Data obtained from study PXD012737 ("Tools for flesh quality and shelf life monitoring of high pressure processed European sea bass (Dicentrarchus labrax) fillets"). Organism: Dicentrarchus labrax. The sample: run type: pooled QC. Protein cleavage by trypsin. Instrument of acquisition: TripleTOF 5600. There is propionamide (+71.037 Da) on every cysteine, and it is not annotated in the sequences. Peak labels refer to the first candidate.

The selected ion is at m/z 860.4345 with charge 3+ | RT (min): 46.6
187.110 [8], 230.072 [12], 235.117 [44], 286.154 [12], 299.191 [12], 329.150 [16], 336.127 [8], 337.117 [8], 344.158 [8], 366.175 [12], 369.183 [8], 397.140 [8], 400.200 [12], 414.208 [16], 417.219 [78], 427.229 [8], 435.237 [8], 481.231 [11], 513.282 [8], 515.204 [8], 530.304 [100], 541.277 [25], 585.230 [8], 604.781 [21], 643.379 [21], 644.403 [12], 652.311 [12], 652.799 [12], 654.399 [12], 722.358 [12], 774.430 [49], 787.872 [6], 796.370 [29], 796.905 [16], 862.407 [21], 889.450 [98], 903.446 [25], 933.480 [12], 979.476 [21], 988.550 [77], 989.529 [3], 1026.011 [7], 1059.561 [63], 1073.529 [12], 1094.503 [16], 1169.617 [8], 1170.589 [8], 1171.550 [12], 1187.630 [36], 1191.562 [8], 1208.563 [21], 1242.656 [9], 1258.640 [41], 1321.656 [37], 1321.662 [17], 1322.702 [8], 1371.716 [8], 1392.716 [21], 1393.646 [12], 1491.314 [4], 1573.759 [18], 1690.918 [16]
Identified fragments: 417.219 [y3], 530.304 [y4], 643.379 [y5], 774.430 [y6], 889.450 [y7], 1059.561 [y9], 1187.630 [y10], 1258.640 [y11], 1371.716 [y12], 235.117 [b2], 435.237 [b4], 722.358 [b7], 979.476 [b10], 1094.503 [b11], 1208.563 [b12], 604.781 [b12++], 1321.656 [b13], 903.446 [b18++], 286.154 [y2-NH3], 400.200 [y3-NH3], 513.282 [y4-NH3], 1169.617 [y10-H2O], 1170.589 [y10-NH3], 862.407 [b9-H2O], 652.311 [b13-H2O++], 652.799 [b13-NH3++], 1573.759 [b16-H2O], 787.872 [b16-NH3++], 1073.529 [b21-NH3++], 427.229 [internal NLAQ]
Candidate peptides: {"HPTVTADGTVDNLAQAVDMILNQR": 0.99}
Chemical formula: C108H179N33O38S; Monoisotopic mass: 2578.2809 Da; Error: +0.3 ppm; Matched intensity: 65%; Bond coverage: 14 of 23; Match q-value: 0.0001; From protein: Phospholysine phosphohistidine inorganic pyrophosphate phosphatase (A0A8P4G1F3); Residues: 247-270; Organism: Dicentrarchus labrax; Residues the ladder does not order: H1-P2, T3-V4, T5-D7, G8-V10, A16-V17, N22-R24